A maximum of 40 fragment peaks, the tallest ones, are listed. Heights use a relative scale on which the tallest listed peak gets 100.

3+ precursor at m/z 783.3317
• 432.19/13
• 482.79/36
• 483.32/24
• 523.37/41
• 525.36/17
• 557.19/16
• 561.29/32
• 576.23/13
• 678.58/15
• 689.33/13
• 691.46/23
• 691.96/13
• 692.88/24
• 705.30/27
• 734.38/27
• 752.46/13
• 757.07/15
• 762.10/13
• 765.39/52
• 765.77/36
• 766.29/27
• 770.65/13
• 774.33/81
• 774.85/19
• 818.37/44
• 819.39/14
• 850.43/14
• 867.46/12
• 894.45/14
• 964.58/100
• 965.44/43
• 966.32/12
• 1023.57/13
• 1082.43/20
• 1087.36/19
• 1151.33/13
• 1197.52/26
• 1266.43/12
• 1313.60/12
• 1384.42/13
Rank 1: IGEVHEGGATMDWM[Oxidation]EQEQER
How sure: 90%
Mods: oxidation on M14
Chemical formula: C96H146N28O37S2
Calculated mass: 2346.9845 Da
Precursor error: -4.8 ppm
Species: Prymnesium parvum
Neutral mass: 2346.973 Da
Interpreted peaks:
• 432.19/13 = y3+
• 482.79/36 = ?
• 483.32/24 = y7++
• 523.37/41 = ?
• 525.36/17 = ?
• 557.19/16 = ?
• 561.29/32 = y4+
• 576.23/13 = y8++
• 678.58/15 = ?
• 689.33/13 = y5+
• 691.46/23 = ?
• 691.96/13 = ?
• 692.88/24 = ?
• 705.30/27 = ?
• 734.38/27 = ?
• 752.46/13 = ?
• 757.07/15 = b14-H2O++
• 762.10/13 = ?
• 765.39/52 = ?
• 765.77/36 = b14++
• 766.29/27 = ?
• 770.65/13 = ?
• 774.33/81 = ?
• 774.85/19 = ?
• 818.37/44 = y6+
• 819.39/14 = y6+ isotope
• 850.43/14 = b9+
• 867.46/12 = ?
• 894.45/14 = b16++
• 964.58/100 = ?
• 965.44/43 = y7+
• 966.32/12 = y7+ isotope
• 1023.57/13 = ?
• 1082.43/20 = b11+
• 1087.36/19 = b19++
• 1151.33/13 = ?
• 1197.52/26 = b12+
• 1266.43/12 = y9+
• 1313.60/12 = ?
• 1384.42/13 = ?

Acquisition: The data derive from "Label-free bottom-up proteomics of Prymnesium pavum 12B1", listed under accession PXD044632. This one is from Prymnesium parvum. The sample: strain: 12B1; material: lyophilized cell pellet; extract: tryptic peptides (urea/SDS lysate). Proteolysis was carried out with trypsin. The measurements used Orbitrap Fusion as the mass spectrometer and CID for fragmentation. Expect fragment mass errors of up to 0.5 m/z.